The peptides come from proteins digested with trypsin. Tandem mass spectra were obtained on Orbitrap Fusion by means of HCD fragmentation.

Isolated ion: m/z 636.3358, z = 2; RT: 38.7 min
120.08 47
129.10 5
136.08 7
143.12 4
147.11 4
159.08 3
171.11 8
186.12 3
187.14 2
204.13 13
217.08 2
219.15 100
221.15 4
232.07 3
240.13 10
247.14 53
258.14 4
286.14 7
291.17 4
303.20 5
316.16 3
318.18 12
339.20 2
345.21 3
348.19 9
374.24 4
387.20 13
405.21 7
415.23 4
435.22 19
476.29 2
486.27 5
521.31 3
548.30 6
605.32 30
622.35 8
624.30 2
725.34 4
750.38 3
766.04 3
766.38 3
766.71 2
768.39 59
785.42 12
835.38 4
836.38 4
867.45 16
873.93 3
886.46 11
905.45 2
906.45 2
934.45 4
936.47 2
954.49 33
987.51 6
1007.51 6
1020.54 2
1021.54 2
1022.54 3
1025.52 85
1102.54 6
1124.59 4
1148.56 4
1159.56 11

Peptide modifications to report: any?
No reportable modification.

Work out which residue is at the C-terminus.
Lysine [K].

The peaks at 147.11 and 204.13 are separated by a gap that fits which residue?
The residue matching the gap of 57.02 is glycine (G), residue mass 57.02.

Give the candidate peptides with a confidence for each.
YVASVFGLSGSGK (0.99)

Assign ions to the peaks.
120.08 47 F immonium
129.10 5 y1-H2O
136.08 7 Y immonium
143.12 4 n/a
147.11 4 y1
159.08 3 n/a
171.11 8 n/a
186.12 3 y2-H2O
187.14 2 n/a
204.13 13 y2
217.08 2 n/a
219.15 100 n/a
221.15 4 n/a
232.07 3 n/a
240.13 10 n/a
247.14 53 n/a
258.14 4 n/a
286.14 7 n/a
291.17 4 y3
303.20 5 n/a
316.16 3 b3-H2O
318.18 12 n/a
339.20 2 n/a
345.21 3 n/a
348.19 9 y4
374.24 4 n/a
387.20 13 n/a
405.21 7 n/a
415.23 4 n/a
435.22 19 y5
476.29 2 n/a
486.27 5 n/a
521.31 3 n/a
548.30 6 y6
605.32 30 y7
622.35 8 n/a
624.30 2 n/a
725.34 4 n/a
750.38 3 n/a
766.04 3 n/a
766.38 3 n/a
766.71 2 n/a
768.39 59 n/a
785.42 12 n/a
835.38 4 n/a
836.38 4 n/a
867.45 16 n/a
873.93 3 n/a
886.46 11 n/a
905.45 2 n/a
906.45 2 n/a
934.45 4 n/a
936.47 2 n/a
954.49 33 n/a
987.51 6 n/a
1007.51 6 n/a
1020.54 2 n/a
1021.54 2 n/a
1022.54 3 n/a
1025.52 85 n/a
1102.54 6 n/a
1124.59 4 n/a
1148.56 4 n/a
1159.56 11 n/a